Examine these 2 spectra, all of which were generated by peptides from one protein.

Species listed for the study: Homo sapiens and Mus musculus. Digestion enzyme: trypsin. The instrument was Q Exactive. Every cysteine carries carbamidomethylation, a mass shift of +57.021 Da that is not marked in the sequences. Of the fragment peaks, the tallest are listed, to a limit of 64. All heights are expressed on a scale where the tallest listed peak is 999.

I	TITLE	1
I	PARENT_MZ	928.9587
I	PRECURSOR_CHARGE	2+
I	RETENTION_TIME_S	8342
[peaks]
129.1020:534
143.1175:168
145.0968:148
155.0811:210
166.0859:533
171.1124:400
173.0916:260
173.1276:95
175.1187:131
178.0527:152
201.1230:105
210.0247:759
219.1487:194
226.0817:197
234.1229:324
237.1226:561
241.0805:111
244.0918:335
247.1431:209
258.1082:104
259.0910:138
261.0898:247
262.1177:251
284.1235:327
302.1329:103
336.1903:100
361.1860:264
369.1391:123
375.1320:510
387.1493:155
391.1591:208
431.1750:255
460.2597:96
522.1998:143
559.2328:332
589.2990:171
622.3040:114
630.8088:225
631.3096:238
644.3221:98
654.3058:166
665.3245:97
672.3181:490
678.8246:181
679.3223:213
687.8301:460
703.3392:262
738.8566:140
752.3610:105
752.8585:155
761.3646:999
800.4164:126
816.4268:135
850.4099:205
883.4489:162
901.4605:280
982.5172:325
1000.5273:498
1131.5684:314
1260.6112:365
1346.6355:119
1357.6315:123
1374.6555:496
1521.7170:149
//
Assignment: ATEEQLKTVMENFVAF, 99%
Peak assignments:
m/z 166.0859: y1+
m/z 237.1226: y2+
m/z 336.1903: y3+
m/z 173.0916: b2+
m/z 302.1329: b3+
m/z 431.1750: b4+
m/z 559.2328: b5+
m/z 672.3181: b6+
m/z 800.4164: b7+
m/z 901.4605: b8+
m/z 1000.5273: b9+
m/z 1131.5684: b10+
m/z 1260.6112: b11+
m/z 630.8088: b11++
m/z 1374.6555: b12+
m/z 687.8301: b12++
m/z 1521.7170: b13+
m/z 761.3646: b13++
m/z 155.0811: b2-H2O+
m/z 284.1235: b3-H2O+
m/z 654.3058: b6-H2O+
m/z 883.4489: b8-H2O+
m/z 982.5172: b9-H2O+
m/z 1357.6315: b12-NH3+
m/z 678.8246: b12-H2O++
m/z 679.3223: b12-NH3++
m/z 752.3610: b13-H2O++
m/z 752.8585: b13-NH3++
m/z 145.0968: a2+
m/z 644.3221: a6+
m/z 143.1175: internal VA-CO
m/z 171.1124: internal VA
m/z 173.1276: internal TV-CO
m/z 201.1230: internal TV
m/z 219.1487: internal FV-CO
m/z 226.0817: internal EN-H2O
m/z 234.1229: internal NF-CO
m/z 241.0805: internal EE-H2O
m/z 244.0918: internal EN
m/z 247.1431: internal FV
m/z 258.1082: internal EQ
m/z 259.0910: internal EE
m/z 261.0898: internal ME
m/z 262.1177: internal NF
m/z 361.1860: internal NFV
m/z 369.1391: internal EEQ-H2O
m/z 375.1320: internal MEN
m/z 387.1493: internal EEQ
m/z 391.1591: internal ENF
m/z 460.2597: internal KTVM
m/z 522.1998: internal MENF
m/z 631.3096: b11++ isotope

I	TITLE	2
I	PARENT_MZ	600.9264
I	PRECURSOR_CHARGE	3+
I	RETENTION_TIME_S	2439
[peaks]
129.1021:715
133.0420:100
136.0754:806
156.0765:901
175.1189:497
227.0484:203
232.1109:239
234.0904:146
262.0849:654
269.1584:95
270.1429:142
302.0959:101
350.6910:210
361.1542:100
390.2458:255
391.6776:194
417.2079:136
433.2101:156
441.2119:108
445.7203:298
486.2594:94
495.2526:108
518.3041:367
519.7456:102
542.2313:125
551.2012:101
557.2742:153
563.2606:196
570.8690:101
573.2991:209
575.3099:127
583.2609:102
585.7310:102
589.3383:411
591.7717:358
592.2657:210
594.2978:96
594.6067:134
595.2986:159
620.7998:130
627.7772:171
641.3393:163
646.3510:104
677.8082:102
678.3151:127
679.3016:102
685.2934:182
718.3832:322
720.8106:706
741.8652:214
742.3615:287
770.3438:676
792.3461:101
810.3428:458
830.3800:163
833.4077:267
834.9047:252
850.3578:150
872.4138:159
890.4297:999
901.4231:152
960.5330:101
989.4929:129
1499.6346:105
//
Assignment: TCVADESHAGCEKSLH, 99%
Peak assignments:
m/z 156.0765: y1+
m/z 269.1584: y2+
m/z 830.3800: y7+
m/z 901.4231: y8+
m/z 519.7456: y9++
m/z 563.2606: y10++
m/z 627.7772: y11++
m/z 685.2934: y12++
m/z 720.8106: y13++
m/z 770.3438: y14++
m/z 850.3578: y15++
m/z 262.0849: b2+
m/z 361.1542: b3+
m/z 234.0904: a2+
m/z 133.0420: imm. C(cam)

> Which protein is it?
Albumin (ALB, P02769, Bos taurus).

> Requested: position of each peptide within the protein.
TCVADESHAGCEKSLH (76-91), ATEEQLKTVMENFVAF (562-577).

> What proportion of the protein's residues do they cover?
32 of the 607 residues, or 5%.